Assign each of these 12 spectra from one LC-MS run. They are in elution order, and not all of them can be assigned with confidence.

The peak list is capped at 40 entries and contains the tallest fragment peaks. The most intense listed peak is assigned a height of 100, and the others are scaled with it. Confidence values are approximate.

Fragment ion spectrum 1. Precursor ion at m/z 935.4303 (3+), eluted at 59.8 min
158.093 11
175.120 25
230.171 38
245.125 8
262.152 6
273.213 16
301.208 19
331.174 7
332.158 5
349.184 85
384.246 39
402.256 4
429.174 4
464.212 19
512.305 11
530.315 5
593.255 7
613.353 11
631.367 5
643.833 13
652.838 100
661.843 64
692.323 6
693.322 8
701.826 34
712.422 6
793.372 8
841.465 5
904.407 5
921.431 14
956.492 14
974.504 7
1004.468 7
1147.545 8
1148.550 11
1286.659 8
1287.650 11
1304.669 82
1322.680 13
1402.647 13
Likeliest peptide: no peptide assigned

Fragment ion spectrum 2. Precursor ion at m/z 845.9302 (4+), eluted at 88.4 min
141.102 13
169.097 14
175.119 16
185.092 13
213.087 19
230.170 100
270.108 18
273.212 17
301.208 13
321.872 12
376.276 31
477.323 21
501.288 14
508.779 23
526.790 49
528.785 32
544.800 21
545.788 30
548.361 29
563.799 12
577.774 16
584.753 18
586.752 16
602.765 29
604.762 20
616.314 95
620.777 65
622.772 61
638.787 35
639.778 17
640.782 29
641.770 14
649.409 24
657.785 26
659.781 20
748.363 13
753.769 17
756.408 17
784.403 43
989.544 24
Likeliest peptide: [TMT6plex]-AAEDPAPASSSSK[TMT6plex]DS[Phospho]PAAAAAPDGATATK[TMT6plex]
Chance of being right: 45%
Other contenders: [TMT6plex]-AAEDPAPAS[Phospho]SSSK[TMT6plex]DSPAAAAAPDGATATK[TMT6plex] 15%; [TMT6plex]-AAEDPAPASS[Phospho]SSK[TMT6plex]DSPAAAAAPDGATATK[TMT6plex] 10%; [TMT6plex]-AAEDPAPASSS[Phospho]SK[TMT6plex]DSPAAAAAPDGATATK[TMT6plex] 10%
Ions assigned for the first candidate:
141.102 13 unassigned
169.097 14 unassigned
175.119 16 unassigned
185.092 13 unassigned
213.087 19 unassigned
230.170 100 cleaved tag
270.108 18 internal PDG
273.212 17 a1
301.208 13 b1
321.872 12 unassigned
376.276 31 y1
477.323 21 y2
501.288 14 b3
508.779 23 unassigned
526.790 49 unassigned
528.785 32 unassigned
544.800 21 unassigned
545.788 30 unassigned
548.361 29 y3
563.799 12 unassigned
577.774 16 unassigned
584.753 18 unassigned
586.752 16 unassigned
602.765 29 unassigned
604.762 20 unassigned
616.314 95 b4
620.777 65 unassigned
622.772 61 unassigned
638.787 35 unassigned
639.778 17 unassigned
640.782 29 unassigned
641.770 14 unassigned
649.409 24 y4
657.785 26 unassigned
659.781 20 unassigned
748.363 13 unassigned
753.769 17 unassigned
756.408 17 a6
784.403 43 b6
989.544 24 y8

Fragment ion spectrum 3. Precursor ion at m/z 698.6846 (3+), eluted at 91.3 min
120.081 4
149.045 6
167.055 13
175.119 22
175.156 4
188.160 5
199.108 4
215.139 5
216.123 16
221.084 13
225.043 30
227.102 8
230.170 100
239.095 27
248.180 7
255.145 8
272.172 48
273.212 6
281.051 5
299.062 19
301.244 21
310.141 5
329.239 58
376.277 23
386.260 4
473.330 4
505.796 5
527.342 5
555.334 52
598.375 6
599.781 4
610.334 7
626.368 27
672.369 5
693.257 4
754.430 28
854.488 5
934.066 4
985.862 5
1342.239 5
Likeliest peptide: [TMT6plex]-VPEAQIT[Phospho]N[Deamidated]SATPTTTPR
Chance of being right: 60%
Other contenders: [TMT6plex]-VPEAQITNSAT[Phospho]PTTTPR picked at isotope +1 10%
Ions assigned for the first candidate:
120.081 4 unassigned
149.045 6 unassigned
167.055 13 unassigned
175.119 22 y1
175.156 4 unassigned
188.160 5 unassigned
199.108 4 internal TP
215.139 5 unassigned
216.123 16 unassigned
221.084 13 unassigned
225.043 30 unassigned
227.102 8 internal PE
230.170 100 cleaved tag
239.095 27 unassigned
248.180 7 unassigned
255.145 8 y2-NH3
272.172 48 y2
273.212 6 unassigned
281.051 5 unassigned
299.062 19 unassigned
301.244 21 a1
310.141 5 unassigned
329.239 58 b1
376.277 23 unassigned
386.260 4 unassigned
473.330 4 unassigned
505.796 5 unassigned
527.342 5 a3
555.334 52 b3
598.375 6 a4
599.781 4 unassigned
610.334 7 unassigned
626.368 27 b4
672.369 5 y6
693.257 4 unassigned
754.430 28 b5
854.488 5 unassigned
934.066 4 unassigned
985.862 5 unassigned
1342.239 5 unassigned

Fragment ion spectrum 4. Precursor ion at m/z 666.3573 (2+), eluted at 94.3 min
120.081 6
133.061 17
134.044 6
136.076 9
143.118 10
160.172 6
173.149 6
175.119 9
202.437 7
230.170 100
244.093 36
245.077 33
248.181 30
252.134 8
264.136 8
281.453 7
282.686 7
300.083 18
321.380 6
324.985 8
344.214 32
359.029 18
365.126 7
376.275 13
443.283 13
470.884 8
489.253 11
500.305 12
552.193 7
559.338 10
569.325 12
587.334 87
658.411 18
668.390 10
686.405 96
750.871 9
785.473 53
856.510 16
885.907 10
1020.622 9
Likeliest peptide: [TMT6plex]-NVGSVVAVDQD
Chance of being right: 99%
Other contenders: none found
Modifications: a TMT 6/10/11-plex tag on the N-terminus; Monoisotopic mass: 1330.6931 Da; Intensity explained: 67%; Bonds covered: 8 of 10
Ions assigned:
120.081 6 unassigned
133.061 17 unassigned
134.044 6 y1
136.076 9 unassigned
143.118 10 unassigned
160.172 6 unassigned
173.149 6 unassigned
175.119 9 unassigned
202.437 7 unassigned
230.170 100 cleaved tag
244.093 36 y2-H2O
245.077 33 y2-NH3
248.181 30 unassigned
252.134 8 unassigned
264.136 8 unassigned
281.453 7 unassigned
282.686 7 unassigned
300.083 18 unassigned
321.380 6 unassigned
324.985 8 unassigned
344.214 32 b1
359.029 18 unassigned
365.126 7 unassigned
376.275 13 unassigned
443.283 13 b2
470.884 8 unassigned
489.253 11 unassigned
500.305 12 b3
552.193 7 unassigned
559.338 10 a4
569.325 12 b4-H2O
587.334 87 b4
658.411 18 a5
668.390 10 b5-H2O
686.405 96 b5
750.871 9 unassigned
785.473 53 b6
856.510 16 b7
885.907 10 unassigned
1020.622 9 unassigned

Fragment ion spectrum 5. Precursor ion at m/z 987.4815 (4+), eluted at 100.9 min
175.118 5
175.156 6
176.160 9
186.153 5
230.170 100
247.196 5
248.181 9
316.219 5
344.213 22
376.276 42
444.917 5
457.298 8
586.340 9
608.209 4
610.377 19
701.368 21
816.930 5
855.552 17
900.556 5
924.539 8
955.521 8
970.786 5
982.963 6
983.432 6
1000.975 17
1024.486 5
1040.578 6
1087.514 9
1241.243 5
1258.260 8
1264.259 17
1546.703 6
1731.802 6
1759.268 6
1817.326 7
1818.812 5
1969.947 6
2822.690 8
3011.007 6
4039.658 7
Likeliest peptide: [TMT6plex]-NIEDEQETSK[TMT6plex]AENN[Deamidated]ETERESDDSNLSFK[TMT6plex]
Chance of being right: 70%
Other contenders: [TMT6plex]-NIEDEQETSK[TMT6plex]AEN[Deamidated]NETERESDDSNLSFK[TMT6plex] 10%; [TMT6plex]-NIEDEQETSK[TMT6plex]AENNETERESDDSNLSFK[TMT6plex] picked at isotope +1 10%
From protein: NAD(P)H-quinone oxidoreductase subunit S, chloroplastic (ndhS, Q9T0A4)
Ions assigned for the first candidate:
175.118 5 unassigned
175.156 6 unassigned
176.160 9 unassigned
186.153 5 unassigned
230.170 100 cleaved tag
247.196 5 unassigned
248.181 9 unassigned
316.219 5 a1
344.213 22 b1
376.276 42 y1
444.917 5 unassigned
457.298 8 b2
586.340 9 b3
608.209 4 unassigned
610.377 19 y3
701.368 21 b4
816.930 5 b10^2
855.552 17 unassigned
900.556 5 unassigned
924.539 8 y6
955.521 8 unassigned
970.786 5 unassigned
982.963 6 unassigned
983.432 6 unassigned
1000.975 17 y15^2
1024.486 5 unassigned
1040.578 6 unassigned
1087.514 9 b7
1241.243 5 unassigned
1258.260 8 unassigned
1264.259 17 unassigned
1546.703 6 b23-H2O^2
1731.802 6 unassigned
1759.268 6 unassigned
1817.326 7 unassigned
1818.812 5 unassigned
1969.947 6 unassigned
2822.690 8 unassigned
3011.007 6 unassigned
4039.658 7 unassigned

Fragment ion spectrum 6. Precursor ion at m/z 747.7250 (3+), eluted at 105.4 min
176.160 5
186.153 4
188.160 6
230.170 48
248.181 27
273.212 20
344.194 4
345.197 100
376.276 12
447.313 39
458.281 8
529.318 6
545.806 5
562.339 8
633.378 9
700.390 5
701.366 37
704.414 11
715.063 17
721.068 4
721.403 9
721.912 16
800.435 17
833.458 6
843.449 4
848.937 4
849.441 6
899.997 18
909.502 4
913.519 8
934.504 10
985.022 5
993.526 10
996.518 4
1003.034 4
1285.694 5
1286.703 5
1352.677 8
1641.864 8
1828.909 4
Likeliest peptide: [TMT6plex]-N[Deamidated]LAGDVIGT[Phospho]RTEAADAK[TMT6plex]
Chance of being right: 90%
Other contenders: none found
Modifications: a TMT 6/10/11-plex tag on the N-terminus, deamidation on N1, phosphorylation on T9 and a TMT 6/10/11-plex tag on K17; Monoisotopic mass: 2240.1455 Da; Intensity explained: 74%; Bonds covered: 14 of 16
Ions assigned:
176.160 5 unassigned
186.153 4 unassigned
188.160 6 unassigned
230.170 48 cleaved tag
248.181 27 unassigned
273.212 20 unassigned
344.194 4 y5-NH3^2
345.197 100 b1
376.276 12 y1
447.313 39 y2
458.281 8 b2
529.318 6 b3
545.806 5 y8^2
562.339 8 y3
633.378 9 y4
700.390 5 unassigned
701.366 37 b5
704.414 11 y5
715.063 17 parent-H3PO4^3
721.068 4 unassigned
721.403 9 unassigned
721.912 16 y12-H3PO4^2
800.435 17 b6
833.458 6 y6
843.449 4 y15-H3PO4^2
848.937 4 b15-H3PO4^2
849.441 6 b15-H3PO4^2 13C
899.997 18 y16-H3PO4^2
909.502 4 unassigned
913.519 8 b7
934.504 10 y7
985.022 5 unassigned
993.526 10 unassigned
996.518 4 unassigned
1003.034 4 unassigned
1285.694 5 unassigned
1286.703 5 unassigned
1352.677 8 unassigned
1641.864 8 unassigned
1828.909 4 unassigned

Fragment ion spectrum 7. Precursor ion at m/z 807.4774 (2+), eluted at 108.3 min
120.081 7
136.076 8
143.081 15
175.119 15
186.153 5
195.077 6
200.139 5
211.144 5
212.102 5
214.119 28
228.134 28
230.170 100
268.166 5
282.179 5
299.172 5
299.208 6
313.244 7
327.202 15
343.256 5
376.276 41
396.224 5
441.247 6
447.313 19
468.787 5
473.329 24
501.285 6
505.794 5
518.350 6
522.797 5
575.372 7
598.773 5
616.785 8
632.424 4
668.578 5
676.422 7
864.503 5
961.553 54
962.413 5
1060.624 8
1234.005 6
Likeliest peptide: AAALNIVPTSTGAAK[TMT6plex]
Chance of being right: 99%
Other contenders: none found
Modifications: a TMT 6/10/11-plex tag on K15; Monoisotopic mass: 1612.9351 Da; Intensity explained: 69%; Bonds covered: 12 of 14
Ions assigned:
120.081 7 unassigned
136.076 8 unassigned
143.081 15 b2
175.119 15 unassigned
186.153 5 unassigned
195.077 6 unassigned
200.139 5 internal LN-CO
211.144 5 unassigned
212.102 5 unassigned
214.119 28 b3
228.134 28 internal LN
230.170 100 cleaved tag
268.166 5 unassigned
282.179 5 unassigned
299.172 5 internal ALN
299.208 6 a4
313.244 7 unassigned
327.202 15 b4
343.256 5 unassigned
376.276 41 y1
396.224 5 unassigned
441.247 6 b5
447.313 19 y2
468.787 5 unassigned
473.329 24 unassigned
501.285 6 unassigned
505.794 5 unassigned
518.350 6 y3
522.797 5 unassigned
575.372 7 y4
598.773 5 unassigned
616.785 8 unassigned
632.424 4 unassigned
668.578 5 unassigned
676.422 7 y5
864.503 5 y7
961.553 54 y8
962.413 5 unassigned
1060.624 8 y9
1234.005 6 unassigned

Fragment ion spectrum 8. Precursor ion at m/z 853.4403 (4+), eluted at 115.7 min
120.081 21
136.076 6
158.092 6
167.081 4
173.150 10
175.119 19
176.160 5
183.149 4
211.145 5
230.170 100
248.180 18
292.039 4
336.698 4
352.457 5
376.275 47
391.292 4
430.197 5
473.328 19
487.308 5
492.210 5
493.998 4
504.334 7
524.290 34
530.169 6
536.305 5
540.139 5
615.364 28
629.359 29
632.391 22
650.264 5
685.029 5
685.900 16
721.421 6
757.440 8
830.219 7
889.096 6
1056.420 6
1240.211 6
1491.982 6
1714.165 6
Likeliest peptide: [TMT6plex]-ESEK[TMT6plex]DPLIAAEN[Deamidated]GS[Phospho]GVLSDGGGGVQQK[TMT6plex]
Chance of being right: 85%
Other contenders: none found
Modifications: a TMT 6/10/11-plex tag on the N-terminus, a TMT 6/10/11-plex tag on K4, deamidation on N12, phosphorylation on S14 and a TMT 6/10/11-plex tag on K27; Monoisotopic mass: 3409.7223 Da; Intensity explained: 57%; Bonds covered: 7 of 26
Ions assigned:
120.081 21 unassigned
136.076 6 unassigned
158.092 6 unassigned
167.081 4 unassigned
173.150 10 unassigned
175.119 19 unassigned
176.160 5 unassigned
183.149 4 unassigned
211.145 5 unassigned
230.170 100 cleaved tag
248.180 18 unassigned
292.039 4 unassigned
336.698 4 unassigned
352.457 5 unassigned
376.275 47 y1
391.292 4 unassigned
430.197 5 unassigned
473.328 19 unassigned
487.308 5 y2-NH3
492.210 5 unassigned
493.998 4 unassigned
504.334 7 y2
524.290 34 b5^2
530.169 6 unassigned
536.305 5 unassigned
540.139 5 unassigned
615.364 28 y3-NH3
629.359 29 b7^2
632.391 22 y3
650.264 5 unassigned
685.029 5 unassigned
685.900 16 b8^2
721.421 6 b9^2
757.440 8 unassigned
830.219 7 unassigned
889.096 6 unassigned
1056.420 6 unassigned
1240.211 6 unassigned
1491.982 6 unassigned
1714.165 6 unassigned

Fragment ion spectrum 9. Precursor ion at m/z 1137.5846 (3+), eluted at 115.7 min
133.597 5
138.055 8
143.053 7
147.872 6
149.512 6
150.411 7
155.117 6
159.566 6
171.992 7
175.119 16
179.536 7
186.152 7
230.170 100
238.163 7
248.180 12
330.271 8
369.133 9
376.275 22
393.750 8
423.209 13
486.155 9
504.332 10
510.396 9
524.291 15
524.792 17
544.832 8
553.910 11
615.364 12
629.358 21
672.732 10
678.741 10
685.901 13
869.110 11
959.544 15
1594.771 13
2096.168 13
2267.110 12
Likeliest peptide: [TMT6plex]-ESEK[TMT6plex]DPLIAAEN[Deamidated]GS[Phospho]GVLSDGGGGVQQK[TMT6plex]
Chance of being right: 85%
Other contenders: none found
Modifications: a TMT 6/10/11-plex tag on the N-terminus, a TMT 6/10/11-plex tag on K4, deamidation on N12, phosphorylation on S14 and a TMT 6/10/11-plex tag on K27; Monoisotopic mass: 3409.7223 Da; Intensity explained: 50%; Bonds covered: 7 of 26
Ions assigned:
133.597 5 unassigned
138.055 8 unassigned
143.053 7 unassigned
147.872 6 unassigned
149.512 6 unassigned
150.411 7 unassigned
155.117 6 unassigned
159.566 6 unassigned
171.992 7 unassigned
175.119 16 unassigned
179.536 7 unassigned
186.152 7 unassigned
230.170 100 cleaved tag
238.163 7 unassigned
248.180 12 unassigned
330.271 8 unassigned
369.133 9 unassigned
376.275 22 y1
393.750 8 unassigned
423.209 13 unassigned
486.155 9 unassigned
504.332 10 y2
510.396 9 unassigned
524.291 15 b5^2
524.792 17 b5^2 13C
544.832 8 unassigned
553.910 11 unassigned
615.364 12 y3-NH3
629.358 21 b7^2
672.732 10 unassigned
678.741 10 unassigned
685.901 13 b8^2
869.110 11 unassigned
959.544 15 y8
1594.771 13 unassigned
2096.168 13 unassigned
2267.110 12 y21

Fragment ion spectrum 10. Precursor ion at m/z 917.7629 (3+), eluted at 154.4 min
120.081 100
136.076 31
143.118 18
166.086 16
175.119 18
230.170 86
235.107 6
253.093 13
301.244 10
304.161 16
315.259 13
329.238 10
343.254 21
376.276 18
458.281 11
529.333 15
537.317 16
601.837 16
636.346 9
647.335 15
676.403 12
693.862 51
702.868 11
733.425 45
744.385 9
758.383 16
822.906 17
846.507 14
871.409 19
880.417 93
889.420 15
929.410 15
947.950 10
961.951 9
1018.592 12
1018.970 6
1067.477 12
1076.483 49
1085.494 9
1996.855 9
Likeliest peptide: [TMT6plex]-ISAASVTPGDTNQQEDEDETEER picked at isotope +1
Chance of being right: 35%
Other contenders: [TMT6plex]-STENNGQLNDRTSEGEDGQLDSR 15%
Ions assigned for the first candidate:
120.081 100 unassigned
136.076 31 unassigned
143.118 18 unassigned
166.086 16 unassigned
175.119 18 y1
230.170 86 cleaved tag
235.107 6 unassigned
253.093 13 unassigned
301.244 10 unassigned
304.161 16 y2
315.259 13 a1
329.238 10 unassigned
343.254 21 b1
376.276 18 unassigned
458.281 11 unassigned
529.333 15 unassigned
537.317 16 unassigned
601.837 16 unassigned
636.346 9 unassigned
647.335 15 unassigned
676.403 12 unassigned
693.862 51 unassigned
702.868 11 unassigned
733.425 45 unassigned
744.385 9 unassigned
758.383 16 unassigned
822.906 17 unassigned
846.507 14 unassigned
871.409 19 unassigned
880.417 93 unassigned
889.420 15 unassigned
929.410 15 unassigned
947.950 10 unassigned
961.951 9 unassigned
1018.592 12 unassigned
1018.970 6 unassigned
1067.477 12 unassigned
1076.483 49 unassigned
1085.494 9 unassigned
1996.855 9 unassigned

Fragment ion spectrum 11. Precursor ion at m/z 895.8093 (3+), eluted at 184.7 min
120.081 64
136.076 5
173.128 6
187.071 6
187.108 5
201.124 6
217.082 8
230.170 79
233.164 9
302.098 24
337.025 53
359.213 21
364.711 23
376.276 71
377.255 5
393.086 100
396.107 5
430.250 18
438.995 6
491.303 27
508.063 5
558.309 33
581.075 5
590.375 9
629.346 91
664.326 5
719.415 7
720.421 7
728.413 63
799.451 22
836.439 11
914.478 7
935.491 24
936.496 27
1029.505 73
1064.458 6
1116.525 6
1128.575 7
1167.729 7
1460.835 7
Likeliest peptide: no peptide assigned

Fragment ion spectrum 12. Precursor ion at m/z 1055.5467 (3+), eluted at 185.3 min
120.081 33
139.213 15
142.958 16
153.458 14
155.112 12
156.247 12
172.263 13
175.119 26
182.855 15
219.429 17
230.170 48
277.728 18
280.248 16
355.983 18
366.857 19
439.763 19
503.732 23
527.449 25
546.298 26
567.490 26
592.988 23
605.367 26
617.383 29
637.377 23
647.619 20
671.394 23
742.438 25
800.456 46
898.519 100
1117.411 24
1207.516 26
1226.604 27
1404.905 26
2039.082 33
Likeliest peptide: [TMT6plex]-AIAGEAGVPFFSISGSEFVEM[Oxidation]FVGVGASR picked at isotope +1
Chance of being right: 60%
Other contenders: none found
Ions assigned:
120.081 33 immonium F
139.213 15 unassigned
142.958 16 unassigned
153.458 14 unassigned
155.112 12 unassigned
156.247 12 unassigned
172.263 13 unassigned
175.119 26 y1
182.855 15 unassigned
219.429 17 unassigned
230.170 48 cleaved tag
277.728 18 unassigned
280.248 16 unassigned
355.983 18 unassigned
366.857 19 unassigned
439.763 19 unassigned
503.732 23 unassigned
527.449 25 unassigned
546.298 26 y6
567.490 26 unassigned
592.988 23 unassigned
605.367 26 unassigned
617.383 29 unassigned
637.377 23 unassigned
647.619 20 unassigned
671.394 23 b5
742.438 25 b6
800.456 46 unassigned
898.519 100 b8
1117.411 24 unassigned
1207.516 26 unassigned
1226.604 27 unassigned
1404.905 26 unassigned
2039.082 33 unassigned

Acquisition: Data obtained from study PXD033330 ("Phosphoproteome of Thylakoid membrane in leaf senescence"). Taxon: Arabidopsis thaliana. The study asks how the thylakoid kinase STN7 affects leaf senescence in Arabidopsis. Thylakoid membrane proteomes and phosphoproteomes from wild type and stn7 mutant leaves across senescence were compared using 6-plex TMT labelling, with all conditions mixed in each run. Thylakoid membrane proteins digested, TMT 6-plex labelled, mid-pH RPLC fractionated (24 concatenated fractions, 12 combined for Fe3+-NTA IMAC phosphopeptide enrichment); nanoLC (100 cm C18, 240 min gradient) Q Exactive HCD data-dependent acquisition. Experimental condition: material: leaf thylakoid membrane; extract: phosphopeptides (Fe3+-NTA IMAC enrichment); fraction: 03. Digestion: trypsin. The peptides were measured on Q Exactive.